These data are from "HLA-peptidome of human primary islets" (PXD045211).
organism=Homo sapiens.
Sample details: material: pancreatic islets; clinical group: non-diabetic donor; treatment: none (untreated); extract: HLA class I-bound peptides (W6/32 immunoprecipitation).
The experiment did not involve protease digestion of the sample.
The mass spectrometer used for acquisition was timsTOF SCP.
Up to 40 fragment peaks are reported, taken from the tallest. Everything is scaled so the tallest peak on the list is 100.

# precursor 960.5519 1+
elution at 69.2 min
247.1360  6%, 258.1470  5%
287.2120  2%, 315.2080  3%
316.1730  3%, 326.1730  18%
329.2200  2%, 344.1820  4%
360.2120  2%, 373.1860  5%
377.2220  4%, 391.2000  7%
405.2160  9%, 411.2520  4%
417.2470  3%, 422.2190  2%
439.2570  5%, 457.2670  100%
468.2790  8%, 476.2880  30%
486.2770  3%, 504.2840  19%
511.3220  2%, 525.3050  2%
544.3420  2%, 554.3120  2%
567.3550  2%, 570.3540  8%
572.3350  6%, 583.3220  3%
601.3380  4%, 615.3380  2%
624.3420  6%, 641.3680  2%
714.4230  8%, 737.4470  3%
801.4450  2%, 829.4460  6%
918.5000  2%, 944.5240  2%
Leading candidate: FVSGLPLDI, 95%
Calculated mass: 959.5328 Da
Mass error: +12.3 ppm
Bond coverage: 5 of 8
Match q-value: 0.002
Protein: RNA-binding protein with multiple splicing (RBPMS, Q93062)
Protein positions: 27-35
Species: Homo sapiens
Neutral mass: 959.545 Da
Order taken from the database: F1-G4
Ions assigned:
247.1360  6% [n/a], 258.1470  5% [internal SGL]
287.2120  2% [n/a], 315.2080  3% [n/a]
316.1730  3% [n/a], 326.1730  18% [internal PLD]
329.2200  2% [n/a], 344.1820  4% [n/a]
360.2120  2% [y3], 373.1860  5% [b4-H2O]
377.2220  4% [n/a], 391.2000  7% [b4]
405.2160  9% [n/a], 411.2520  4% [n/a]
417.2470  3% [n/a], 422.2190  2% [n/a]
439.2570  5% [y4-H2O], 457.2670  100% [y4]
468.2790  8% [n/a], 476.2880  30% [a5]
486.2770  3% [b5-H2O], 504.2840  19% [b5]
511.3220  2% [n/a], 525.3050  2% [n/a]
544.3420  2% [n/a], 554.3120  2% [n/a]
567.3550  2% [n/a], 570.3540  8% [y5]
572.3350  6% [n/a], 583.3220  3% [b6-H2O]
601.3380  4% [b6], 615.3380  2% [n/a]
624.3420  6% [n/a], 641.3680  2% [n/a]
714.4230  8% [b7], 737.4470  3% [n/a]
801.4450  2% [a8], 829.4460  6% [b8]
918.5000  2% [n/a], 944.5240  2% [n/a]